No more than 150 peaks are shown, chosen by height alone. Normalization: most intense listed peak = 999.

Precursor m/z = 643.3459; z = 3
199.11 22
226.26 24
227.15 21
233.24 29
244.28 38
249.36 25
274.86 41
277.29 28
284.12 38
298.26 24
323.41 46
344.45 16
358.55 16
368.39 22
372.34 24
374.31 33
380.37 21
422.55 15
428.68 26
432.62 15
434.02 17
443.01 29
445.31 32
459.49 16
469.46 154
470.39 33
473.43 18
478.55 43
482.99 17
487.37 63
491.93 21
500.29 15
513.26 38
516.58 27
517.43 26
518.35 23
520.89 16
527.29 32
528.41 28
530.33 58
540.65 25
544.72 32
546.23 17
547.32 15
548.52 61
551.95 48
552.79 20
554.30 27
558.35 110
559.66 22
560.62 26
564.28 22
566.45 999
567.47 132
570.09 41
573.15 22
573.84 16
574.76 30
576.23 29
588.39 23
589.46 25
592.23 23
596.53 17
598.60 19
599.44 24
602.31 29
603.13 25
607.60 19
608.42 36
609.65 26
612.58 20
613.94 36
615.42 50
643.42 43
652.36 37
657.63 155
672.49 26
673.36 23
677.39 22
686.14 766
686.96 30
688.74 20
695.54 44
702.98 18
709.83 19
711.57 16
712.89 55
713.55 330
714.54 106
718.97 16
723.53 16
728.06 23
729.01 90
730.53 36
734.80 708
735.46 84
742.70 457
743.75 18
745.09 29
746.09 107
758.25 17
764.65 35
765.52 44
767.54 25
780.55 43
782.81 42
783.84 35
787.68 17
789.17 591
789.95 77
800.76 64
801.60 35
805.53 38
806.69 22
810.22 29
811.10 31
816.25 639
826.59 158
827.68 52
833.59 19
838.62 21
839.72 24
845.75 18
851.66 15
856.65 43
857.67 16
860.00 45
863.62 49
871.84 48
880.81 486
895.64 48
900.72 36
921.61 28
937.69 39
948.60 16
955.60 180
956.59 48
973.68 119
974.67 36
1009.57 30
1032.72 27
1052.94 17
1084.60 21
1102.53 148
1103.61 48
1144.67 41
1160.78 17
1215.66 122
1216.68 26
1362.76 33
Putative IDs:
- APEFLGGPSVFLFPPKPK | 99%
Modifications: none | Theoretical neutral mass: 1927.0608 Da | Explained intensity: 53% | Cleavages seen: 13 of 17 | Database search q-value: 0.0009 | Protein: Immunoglobulin heavy constant gamma 4 (IGHG4, P01861) | Species: Homo sapiens | Peptide ends: one end was not made by the enzyme | Order not shown by the fragments: A1-P2, P8-V10, P17-K18
Marked peaks: [(244.28, "y2"), (298.26, "b3"), (372.34, "y3"), (445.31, "b4"), (469.46, "y4"), (470.39, "y4 13C"), (558.35, "b5"), (566.45, "y5"), (567.47, "y5 13C"), (615.42, "b6"), (657.63, "y12++"), (672.49, "b7"), (686.14, "y13++"), (695.54, "y6-H2O"), (713.55, "y6"), (714.54, "y6 13C"), (742.70, "y14++"), (816.25, "y15++"), (826.59, "y7"), (827.68, "y7 13C"), (880.81, "y16++"), (955.60, "b10"), (973.68, "y8"), (974.67, "y8 13C"), (1102.53, "b11"), (1103.61, "b11 13C"), (1215.66, "b12"), (1216.68, "b12 13C"), (1362.76, "b13")]

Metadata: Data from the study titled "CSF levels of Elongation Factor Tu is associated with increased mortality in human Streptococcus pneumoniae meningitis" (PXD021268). The sample was prepared from Homo sapiens. Sample conditions: material: cerebrospinal fluid; clinical group: pneumococcal meningitis; time: hospital admission, before antibiotics. Digested with trypsin. Note that the data were acquired on LTQ Orbitrap with CID fragmentation. Fragment m/z values are accurate only to about 0.5.